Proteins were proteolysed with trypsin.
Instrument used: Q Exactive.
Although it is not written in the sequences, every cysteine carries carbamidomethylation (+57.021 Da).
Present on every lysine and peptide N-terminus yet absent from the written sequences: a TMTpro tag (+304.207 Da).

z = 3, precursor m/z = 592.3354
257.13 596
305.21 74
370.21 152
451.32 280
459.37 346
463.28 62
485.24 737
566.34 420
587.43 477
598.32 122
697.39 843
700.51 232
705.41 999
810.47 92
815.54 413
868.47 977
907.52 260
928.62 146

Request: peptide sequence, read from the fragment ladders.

Precursor at m/z 592.3354 and 3+, hence neutral mass 1773.984 Da.

The y series is read from the C-terminus and starts from water plus a proton (19.018):
y1 451.32: +432.30 = K(+304.21)
y2 566.34: +115.02 = D
y3 697.39: +131.05 = M
y4 810.47: +113.08 = L/I
y5 907.52: +97.05 = P
From the last y ion to the intact peptide (MH+): 867.47 = an open gap

b series, read from the N-terminus, beginning at a proton (1.007):
b2 463.28: +462.27 = a gap (could be A + S, or G + T, after taking off the terminal +304.21, in either order)
b4 705.41: +242.13 = a gap (could be E + L/I, in either order)
b5 868.47: +163.06 = Y

These singly charged ions give only part of the sequence: <462.27><242.13>YPLMDK. Each L may be isoleucine.

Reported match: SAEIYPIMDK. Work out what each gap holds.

Gap 462.27 -> [+304.2071]-SA (462.276)
Gap 242.13 -> EI (242.127)
Peptide mass: 1773.983 Da (calculated).

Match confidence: very high
Peak assignments: 451.32 [y1] | 566.34 [y2] | 697.39 [y3] | 810.47 [y4] | 907.52 [y5] | 463.28 [b2] | 705.41 [b4] | 868.47 [b5] | 305.21 [whole tag]